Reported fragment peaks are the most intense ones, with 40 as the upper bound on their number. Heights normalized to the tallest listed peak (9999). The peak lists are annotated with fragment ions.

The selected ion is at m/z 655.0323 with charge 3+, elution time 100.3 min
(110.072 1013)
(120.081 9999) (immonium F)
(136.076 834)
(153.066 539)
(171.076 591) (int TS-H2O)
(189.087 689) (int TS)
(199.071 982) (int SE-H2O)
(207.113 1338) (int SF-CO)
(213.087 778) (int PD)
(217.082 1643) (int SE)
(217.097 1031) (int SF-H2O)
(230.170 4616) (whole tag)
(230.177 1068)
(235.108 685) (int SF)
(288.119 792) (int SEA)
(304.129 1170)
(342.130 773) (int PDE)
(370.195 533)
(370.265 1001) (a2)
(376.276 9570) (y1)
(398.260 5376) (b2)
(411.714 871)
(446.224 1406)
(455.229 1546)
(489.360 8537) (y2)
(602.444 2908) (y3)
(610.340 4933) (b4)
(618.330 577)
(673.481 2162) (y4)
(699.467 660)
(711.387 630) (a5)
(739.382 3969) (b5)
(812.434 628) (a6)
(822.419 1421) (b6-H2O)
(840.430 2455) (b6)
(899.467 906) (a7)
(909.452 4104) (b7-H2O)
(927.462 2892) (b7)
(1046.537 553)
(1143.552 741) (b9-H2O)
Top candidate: (+229.16)-PAPDETSFSEALLK(+229.16) - 99%
Elemental formula: C83[13C]8H145N17[15N]2O28
Monoisotopic mass: 1962.0716 Da
Mass error: +1.8 ppm
Cleavages seen: 9 of 13
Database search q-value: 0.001
Protein match: Interleukin enhancer-binding factor 2 (ILF2, Q12905)
Measured neutral mass: 1962.075 Da

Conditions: The sample is from Homo sapiens. Sample details: run type: fraction series; material: cells; fraction: 4. Protein cleavage by trypsin. How were the spectra acquired? On Q Exactive HF, using HCD.